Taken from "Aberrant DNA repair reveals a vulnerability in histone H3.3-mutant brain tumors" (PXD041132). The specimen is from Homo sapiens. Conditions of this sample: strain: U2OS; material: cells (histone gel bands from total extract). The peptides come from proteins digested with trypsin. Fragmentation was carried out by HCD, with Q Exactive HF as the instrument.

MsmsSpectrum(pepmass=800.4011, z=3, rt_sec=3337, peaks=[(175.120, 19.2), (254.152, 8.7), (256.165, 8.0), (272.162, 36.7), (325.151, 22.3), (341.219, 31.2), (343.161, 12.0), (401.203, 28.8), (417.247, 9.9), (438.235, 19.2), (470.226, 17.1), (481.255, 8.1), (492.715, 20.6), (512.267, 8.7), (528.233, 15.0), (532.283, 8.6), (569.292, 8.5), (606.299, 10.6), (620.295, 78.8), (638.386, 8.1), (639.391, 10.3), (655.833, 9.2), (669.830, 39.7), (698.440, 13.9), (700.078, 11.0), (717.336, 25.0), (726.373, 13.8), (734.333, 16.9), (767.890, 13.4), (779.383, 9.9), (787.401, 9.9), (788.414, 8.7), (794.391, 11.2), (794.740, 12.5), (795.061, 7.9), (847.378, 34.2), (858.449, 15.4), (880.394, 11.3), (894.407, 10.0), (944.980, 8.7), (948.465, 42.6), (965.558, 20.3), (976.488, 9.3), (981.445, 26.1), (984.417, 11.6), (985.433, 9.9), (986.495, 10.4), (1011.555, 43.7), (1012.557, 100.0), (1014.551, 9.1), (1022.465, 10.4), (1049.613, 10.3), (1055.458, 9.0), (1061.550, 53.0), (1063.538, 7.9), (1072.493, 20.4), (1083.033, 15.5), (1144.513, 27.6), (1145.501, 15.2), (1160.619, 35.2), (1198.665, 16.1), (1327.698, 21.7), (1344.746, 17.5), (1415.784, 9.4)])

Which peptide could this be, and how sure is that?
RMDEISDHAK(+56.03)VLTLSDDLER (confidence 90%)

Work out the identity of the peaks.
175.120 y1, 417.247 y3, 734.333 y6, 948.465 y8, 1061.550 y9, 1160.619 y10, 1344.746 y11, 1415.784 y12, 984.417 b8, 492.715 b8++, 1055.458 b9, 528.233 b9++, 620.295 b10++, 669.830 b11++, 726.373 b12++, 1327.698 y11-NH3, 767.890 b13-H2O++, 794.391 p-H2O+++, 256.165 internal AK(+56.03)